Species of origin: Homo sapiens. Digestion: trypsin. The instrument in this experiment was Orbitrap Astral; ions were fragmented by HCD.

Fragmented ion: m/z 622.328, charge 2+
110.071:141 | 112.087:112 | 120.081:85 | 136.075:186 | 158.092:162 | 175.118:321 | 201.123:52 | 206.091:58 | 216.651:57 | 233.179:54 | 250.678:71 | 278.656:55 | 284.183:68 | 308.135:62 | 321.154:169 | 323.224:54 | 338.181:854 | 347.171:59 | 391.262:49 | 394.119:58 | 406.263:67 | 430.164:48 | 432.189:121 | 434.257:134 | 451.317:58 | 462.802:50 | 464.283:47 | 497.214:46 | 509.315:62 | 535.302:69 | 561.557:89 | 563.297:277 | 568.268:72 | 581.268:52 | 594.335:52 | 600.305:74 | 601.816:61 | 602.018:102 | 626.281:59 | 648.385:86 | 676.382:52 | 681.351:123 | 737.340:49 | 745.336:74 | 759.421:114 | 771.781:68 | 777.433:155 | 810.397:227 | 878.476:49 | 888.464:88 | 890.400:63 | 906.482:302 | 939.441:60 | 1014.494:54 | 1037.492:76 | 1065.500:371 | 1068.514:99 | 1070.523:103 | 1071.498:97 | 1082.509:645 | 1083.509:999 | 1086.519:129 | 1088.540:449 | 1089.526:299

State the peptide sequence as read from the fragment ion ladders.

Neutral mass 1242.641 Da (precursor m/z 622.328, 2+).

Stepping through the y ions from the C-terminus, beginning from water plus a proton (19.018):
y1 175.118: +156.100 = R
y2 338.181: +163.063 = Y
y4 568.268: +230.087 = a mass that would fit E + T
y5 681.351: +113.083 = L/I
y6 810.397: +129.046 = E
The last y ion falls 433.25 short of MH+, which corresponds to E with the terminal +304.21

b ladder, read from the N-terminal end, beginning with a proton (1.007):
b1 434.257: +433.250 = E with the terminal +304.21
b2 563.297: +129.040 = E
b3 676.382: +113.085 = L/I
b4 777.433: +101.051 = T
b5 906.482: +129.049 = E
Step from the last b ion to MH+ less water: 319.16 = a mass that would fit R + Y

[+304.2071]-EEITEYR matches; calculated mass 1242.642 Da. The steps do not tell L from I, so the letters chosen there are not shown by the ladders.

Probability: 99%
Annotated peaks: 175.118 y1+, 338.181 y2+, 568.268 y4+, 681.351 y5+, 810.397 y6+, 434.257 b1+, 563.297 b2+, 676.382 b3+, 777.433 b4+, 906.482 b5+, 158.092 y1-NH3+, 321.154 y2-NH3+, 759.421 b4-H2O+, 888.464 b5-H2O+, 406.263 a1+, 535.302 a2+, 648.385 a3+, 878.476 a5+, 112.087 imm R-NH3, 136.075 imm Y